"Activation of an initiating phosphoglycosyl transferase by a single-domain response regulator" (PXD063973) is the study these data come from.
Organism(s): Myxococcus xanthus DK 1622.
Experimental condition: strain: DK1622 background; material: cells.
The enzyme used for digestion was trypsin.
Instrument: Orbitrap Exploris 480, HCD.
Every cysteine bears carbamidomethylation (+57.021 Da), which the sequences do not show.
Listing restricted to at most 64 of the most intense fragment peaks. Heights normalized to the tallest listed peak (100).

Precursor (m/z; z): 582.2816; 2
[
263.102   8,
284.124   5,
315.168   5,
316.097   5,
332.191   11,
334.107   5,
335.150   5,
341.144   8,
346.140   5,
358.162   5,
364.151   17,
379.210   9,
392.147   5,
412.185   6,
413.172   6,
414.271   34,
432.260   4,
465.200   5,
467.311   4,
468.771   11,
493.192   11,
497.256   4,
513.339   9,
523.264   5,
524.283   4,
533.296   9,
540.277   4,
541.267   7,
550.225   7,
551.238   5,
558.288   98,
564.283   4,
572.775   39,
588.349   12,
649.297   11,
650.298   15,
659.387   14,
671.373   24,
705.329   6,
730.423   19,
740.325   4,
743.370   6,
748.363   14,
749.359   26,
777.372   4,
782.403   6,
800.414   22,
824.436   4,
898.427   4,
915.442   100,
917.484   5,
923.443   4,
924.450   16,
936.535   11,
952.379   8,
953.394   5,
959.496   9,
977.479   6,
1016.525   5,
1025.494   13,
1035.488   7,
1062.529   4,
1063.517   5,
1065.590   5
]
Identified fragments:
| m/z | ion |
|---|---|
| 332.19 | y3 +NAK |
| 558.29 | y5 +PE |
| 671.37 | y6 +L |
| 800.41 | y7 +E |
| 915.44 | y8 +D |
| 364.15 | b3 +TFD |
| 493.19 | b4 +E |
| 315.17 | y3-NH3 |
| 540.28 | y5-H2O |
| 782.40 | y7-H2O |
| 346.14 | b3-H2O |
| 465.20 | a4 |
| 263.10 | int(FD) |
| 341.14 | int(PEN) |
| 358.16 | int(DEL) |
| 392.15 | int(FDE) |
| 412.19 | int(PENA) |
Candidate: TFDELPENAK (99%)
Calculated mass: 1162.5506 Da | Precursor mass error: -1.7 ppm | Share of listed intensity explained: 44% | Stretches of unproven order: T1-F2, P6-E7, N8-K10